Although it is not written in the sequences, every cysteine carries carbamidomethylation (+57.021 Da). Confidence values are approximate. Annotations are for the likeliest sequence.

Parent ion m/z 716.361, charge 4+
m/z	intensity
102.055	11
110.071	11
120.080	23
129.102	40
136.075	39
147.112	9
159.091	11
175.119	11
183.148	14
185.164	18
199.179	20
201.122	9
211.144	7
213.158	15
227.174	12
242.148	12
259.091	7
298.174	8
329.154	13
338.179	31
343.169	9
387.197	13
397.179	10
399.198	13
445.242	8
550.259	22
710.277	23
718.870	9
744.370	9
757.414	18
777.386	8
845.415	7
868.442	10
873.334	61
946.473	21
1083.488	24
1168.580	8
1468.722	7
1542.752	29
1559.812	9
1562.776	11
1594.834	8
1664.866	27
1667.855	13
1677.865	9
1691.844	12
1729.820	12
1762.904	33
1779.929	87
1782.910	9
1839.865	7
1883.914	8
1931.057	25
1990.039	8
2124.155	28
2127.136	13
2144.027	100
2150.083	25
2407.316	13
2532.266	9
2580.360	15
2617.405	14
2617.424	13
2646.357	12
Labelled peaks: 175.119 = y1, 338.179 = y2, 550.259 = y4, 710.277 = y5, 873.334 = y6, 1083.488 = y8, 227.174 = b2, 1168.580 = b10, 1594.834 = b14, 1779.929 = b16, 1990.039 = b18, 1839.865 = y15-H2O, 1762.904 = b16-NH3, 199.179 = a2, 102.055 = Imm-E, 110.071 = Imm-H, 136.075 = Imm-Y
Suggested sequence: IIENLHDVAYKNALANPLYCPDYR [good]
Modified residues: only the fixed ones; Molecular formula: C129H196N34O38S; Calculated mass: 2861.4170 Da; Intensity explained: 36%; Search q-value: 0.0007; From protein: Cytochrome b-c1 complex subunit 2, mitochondrial (Uqcrc2, Q9DB77); Residues the ladder does not order: E3-Y10, K11-L14, A15-N16, P17-L18, P21-D22

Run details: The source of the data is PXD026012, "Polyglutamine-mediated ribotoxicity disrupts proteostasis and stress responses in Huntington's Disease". The study's record names Homo sapiens and Mus musculus. Sample details: method: HCD, Orbitrap MS/MS peak list (MaxQuant). Peptides were generated by digestion with trypsin. The peak lists were processed by MaxQuant, which moves fragments of known charge to their 1+ m/z.